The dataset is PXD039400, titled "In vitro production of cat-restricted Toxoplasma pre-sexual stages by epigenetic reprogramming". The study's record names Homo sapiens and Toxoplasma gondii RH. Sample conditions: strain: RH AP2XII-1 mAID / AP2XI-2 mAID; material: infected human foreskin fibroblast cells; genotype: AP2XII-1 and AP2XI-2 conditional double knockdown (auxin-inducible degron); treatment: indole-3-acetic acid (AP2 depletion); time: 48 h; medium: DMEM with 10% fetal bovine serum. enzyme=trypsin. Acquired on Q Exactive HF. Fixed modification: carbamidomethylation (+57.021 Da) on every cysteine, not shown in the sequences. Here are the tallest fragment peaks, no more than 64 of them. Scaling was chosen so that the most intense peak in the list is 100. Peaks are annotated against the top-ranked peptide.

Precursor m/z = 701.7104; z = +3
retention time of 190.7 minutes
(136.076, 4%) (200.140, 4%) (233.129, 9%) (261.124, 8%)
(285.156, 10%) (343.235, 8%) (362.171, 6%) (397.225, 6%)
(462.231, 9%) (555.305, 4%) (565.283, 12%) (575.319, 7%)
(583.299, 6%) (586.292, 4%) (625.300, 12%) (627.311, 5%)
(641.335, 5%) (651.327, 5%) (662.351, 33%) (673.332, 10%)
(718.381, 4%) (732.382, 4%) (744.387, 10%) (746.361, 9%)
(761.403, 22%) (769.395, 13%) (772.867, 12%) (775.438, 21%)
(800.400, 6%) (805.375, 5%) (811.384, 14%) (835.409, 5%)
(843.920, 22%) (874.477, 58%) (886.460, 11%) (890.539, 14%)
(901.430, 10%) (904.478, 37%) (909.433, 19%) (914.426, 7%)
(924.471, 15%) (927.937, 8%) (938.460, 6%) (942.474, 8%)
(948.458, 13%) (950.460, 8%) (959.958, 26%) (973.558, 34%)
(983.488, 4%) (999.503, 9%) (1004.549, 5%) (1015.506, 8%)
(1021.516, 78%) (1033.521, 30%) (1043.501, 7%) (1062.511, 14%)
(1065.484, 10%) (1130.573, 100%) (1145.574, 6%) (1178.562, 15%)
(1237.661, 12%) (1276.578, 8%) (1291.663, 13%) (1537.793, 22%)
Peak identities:
immonium Y: 136.076
y4: 462.231
b4: 565.283
y5: 575.319
y6: 662.351
b6: 761.403
y7: 775.438
y8-H2O: 886.460
y8: 904.478
b8: 973.558
y9-H2O: 1015.506
y9: 1033.521
y10: 1130.573
Likeliest peptide: KLYCPVLVPEELSIAESR [firm, 99%]
Chemical formula: C94H155N23O29S
Calculated monoisotopic mass: 2102.1082 Da
Precursor error: +0.6 ppm
Share of listed intensity explained: 36%
Bond coverage: 9 of 17
Order not shown by the fragments: K1-C4, P5-V6, L7-V8, A15-R18